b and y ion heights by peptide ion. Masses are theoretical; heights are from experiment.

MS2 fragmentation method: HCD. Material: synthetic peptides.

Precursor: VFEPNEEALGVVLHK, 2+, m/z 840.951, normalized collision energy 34
147.113 172 y1+
247.144 999 b2+
284.172 557 y2+
376.187 122 b3+
397.256 315 y3+
496.324 372 y4+
595.393 112 y5+
604.835 38 y11++
652.414 686 y6+
653.362 530 y12++
765.498 425 y7+
836.535 516 y8+
845.368 37 b7+
965.578 420 y9+
1029.489 30 b9+
1094.620 343 y10+
1208.663 265 y11+
1305.716 961 y12+
1434.759 97 y13+

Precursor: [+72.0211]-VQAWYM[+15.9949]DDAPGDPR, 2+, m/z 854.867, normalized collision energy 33
172.097 75 b1+
175.119 93 y1+
272.172 999 y2+
300.155 380 b2+
371.193 263 b3+
541.273 105 y5+
557.272 53 b4+
612.310 73 y6+
727.337 28 y7+
842.364 27 y8+
989.399 35 y9+
1152.463 41 y10+
1338.542 15 y11+

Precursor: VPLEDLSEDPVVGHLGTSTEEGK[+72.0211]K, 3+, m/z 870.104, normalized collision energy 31
147.113 247 y1+
197.128 816 b2+
310.213 186 b3+
347.229 179 y2+
404.250 391 y3+
439.255 183 b4+
533.293 218 y4+
554.282 519 b5+
629.817 132 y11++
658.328 305 y12++
662.336 28 y5+
667.366 215 b6+
707.862 150 y13++
744.372 289 b14++
754.398 86 b7+
800.914 129 b15++
805.923 999 y15++
829.425 36 b16++
850.415 279 y7+
863.436 86 y16++
927.958 91 y17++
951.463 57 y8+
971.474 408 y18++
998.468 331 b9+
1008.484 822 y9+
1028.016 92 y19++
1085.529 268 y20++
1095.520 86 b10+
1103.031 69 b21++
1121.568 275 y10+
1150.050 286 y21++
1206.592 267 y22++
1258.627 44 y11+
1293.657 63 b12+
1315.649 455 y12+
1414.717 107 y13+
1513.786 60 y14+
1610.838 69 y15+
1725.865 38 y16+

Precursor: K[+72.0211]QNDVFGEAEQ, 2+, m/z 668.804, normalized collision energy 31
147.076 999 y1+
276.119 129 y2+
329.182 175 b2+
347.156 92 y3+
402.698 14 b6++
431.209 84 b7++
443.225 106 b3+
533.220 23 y5+
558.252 166 b4+
657.320 262 b5+
680.289 26 y6+
804.389 28 b6+
861.410 68 b7+
894.384 5 y8+
990.453 148 b8+
1061.490 14 b9+
1190.532 41 b10+

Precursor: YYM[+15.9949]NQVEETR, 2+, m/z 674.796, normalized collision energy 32
175.119 527 y1+
276.167 720 y2+
327.134 220 b2+
405.209 326 y3+
474.169 340 b3+
511.732 184 y8++
534.252 837 y4+
588.212 94 b4+
593.264 175 y9++
633.320 852 y5+
716.271 162 b5+
761.379 372 y6+
815.339 12 b6+
875.422 999 y7+
1022.457 529 y8+
1073.424 21 b8+
1185.521 96 y9+

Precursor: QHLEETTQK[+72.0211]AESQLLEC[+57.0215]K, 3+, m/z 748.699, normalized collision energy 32
147.113 648 y1+
218.597 25 y3++
266.125 409 b2+
319.151 16 b5++
379.209 304 b3+
395.710 97 y6++
420.198 121 b7++
436.186 8 y3+
508.251 157 b4+
584.286 999 b9++
619.804 42 b10++
637.294 166 b5+
662.354 70 y5+
684.326 676 b11++
727.842 249 b12++
738.342 288 b6+
791.871 126 b13++
839.389 377 b7+
848.413 20 b14++
868.922 376 y14++
877.445 41 y7+
967.448 997 b8+
1167.564 83 b9+
1238.601 197 b10+
1367.644 55 b11+

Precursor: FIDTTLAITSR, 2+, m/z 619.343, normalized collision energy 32
175.119 216 y1+
261.160 308 b2+
262.151 98 y2+
330.706 6 y6++
363.199 98 y3+
376.187 172 b3+
431.753 2 y8++
476.283 188 y4+
477.234 65 b4+
547.320 419 y5+
578.282 35 b5+
660.404 234 y6+
691.366 58 b6+
761.452 321 y7+
762.403 13 b7+
862.499 241 y8+
976.535 8 b9+
977.526 999 y9+
1063.567 14 b10+
1090.610 49 y10+

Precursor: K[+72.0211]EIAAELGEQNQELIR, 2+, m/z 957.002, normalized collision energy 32
175.119 438 y1+
288.203 135 y2+
330.166 999 b2+
401.287 137 y3+
443.250 768 b3+
514.287 378 b4+
530.330 94 y4+
585.324 90 b5+
600.323 15 y10++
628.312 8 b11++
658.388 75 y5+
700.362 31 y12++
714.367 148 b6+
772.431 203 y6+
792.423 4 y14++
813.404 9 b14++
884.472 40 b8+
900.490 260 y7+
1013.515 12 b9+
1029.532 198 y8+
1086.554 908 y9+
1199.638 550 y10+
1328.680 510 y11+
1383.675 5 b12+
1399.718 451 y12+
1470.755 476 y13+
1512.718 11 b13+
1583.839 227 y14+
1712.881 29 y15+

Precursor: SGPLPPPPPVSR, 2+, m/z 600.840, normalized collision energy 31
145.061 18 b2+
175.119 242 y1+
242.114 606 b3+
262.151 3 y2+
326.692 210 y6++
355.198 107 b4+
375.219 250 y7++
423.745 796 y8++
452.250 86 b5+
458.272 20 y4+
549.303 14 b6+
555.325 42 y5+
646.356 18 b7+
652.378 126 y6+
749.430 342 y7+
846.483 999 y8+
959.567 21 y9+

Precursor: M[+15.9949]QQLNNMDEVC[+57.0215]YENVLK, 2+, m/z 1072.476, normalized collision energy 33
147.113 238 y1+
260.197 225 y2+
276.101 884 b2+
359.265 138 y3+
404.160 999 b3+
473.308 310 y4+
517.244 219 b4+
602.351 283 y5+
765.414 234 y6+